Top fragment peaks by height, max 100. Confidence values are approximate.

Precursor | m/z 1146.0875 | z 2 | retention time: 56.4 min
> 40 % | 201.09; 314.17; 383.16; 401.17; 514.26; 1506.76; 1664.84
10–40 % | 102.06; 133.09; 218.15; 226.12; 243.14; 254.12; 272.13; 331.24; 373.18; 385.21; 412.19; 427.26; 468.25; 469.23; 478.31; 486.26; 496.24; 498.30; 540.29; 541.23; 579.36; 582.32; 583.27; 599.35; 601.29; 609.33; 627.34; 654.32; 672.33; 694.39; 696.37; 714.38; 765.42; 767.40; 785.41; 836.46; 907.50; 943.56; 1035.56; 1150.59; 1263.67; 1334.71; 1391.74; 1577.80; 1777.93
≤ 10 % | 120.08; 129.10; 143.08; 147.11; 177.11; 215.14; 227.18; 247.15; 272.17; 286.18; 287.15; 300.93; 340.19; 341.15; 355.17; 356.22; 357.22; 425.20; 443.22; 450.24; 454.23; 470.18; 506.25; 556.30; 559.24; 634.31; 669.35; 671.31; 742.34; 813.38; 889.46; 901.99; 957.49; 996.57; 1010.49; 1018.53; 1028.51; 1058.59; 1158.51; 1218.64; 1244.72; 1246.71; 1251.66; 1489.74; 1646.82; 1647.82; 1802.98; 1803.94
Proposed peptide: EAAEILSAN(+0.98)GAIDQAAADTFIAK
Probability: 98%
Elemental formula: C99H159N25O37
Monoisotopic mass: 2290.1329 Da
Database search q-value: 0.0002
Measured neutral mass: 2290.160 Da
Residues the ladder does not order: E1-A2
Assignments: 147.11 is y1 | 218.15 is y2 | 331.24 is y3 | 478.31 is y4 | 579.36 is y5 | 694.39 is y6 | 765.42 is y7 | 836.46 is y8 | 907.50 is y9 | 1035.56 is y10 | 1150.59 is y11 | 1263.67 is y12 | 1334.71 is y13 | 1391.74 is y14 | 696.37 is y14++ | 1506.76 is y15 | 1577.80 is y16 | 1664.84 is y17 | 1777.93 is y18 | 889.46 is y18++ | 201.09 is b2 | 272.13 is b3 | 401.17 is b4 | 514.26 is b5 | 627.34 is b6 | 714.38 is b7 | 785.41 is b8 | 1028.51 is b11 | 129.10 is y1-H2O | 1018.53 is y10-NH3 | 1489.74 is y15-NH3 | 1646.82 is y17-H2O | 1647.82 is y17-NH3 | 254.12 is b3-H2O | 383.16 is b4-H2O | 496.24 is b5-H2O | 609.33 is b6-H2O | 767.40 is b8-H2O | 1010.49 is b11-H2O | 102.06 is a1 | 373.18 is a4 | 486.26 is a5 | 599.35 is a6 | 143.08 is int AA | 215.14 is int EI-CO | 227.18 is int IL | 243.14 is int EI | 314.17 is int AEI | 356.22 is int EIL | 385.21 is int AAEI | 427.26 is int AEIL | 120.08 is imm(F)

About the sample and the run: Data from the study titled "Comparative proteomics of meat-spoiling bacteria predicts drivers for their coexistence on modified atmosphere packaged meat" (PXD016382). Digestion was done with trypsin. Setup: Q Exactive HF-X, HCD.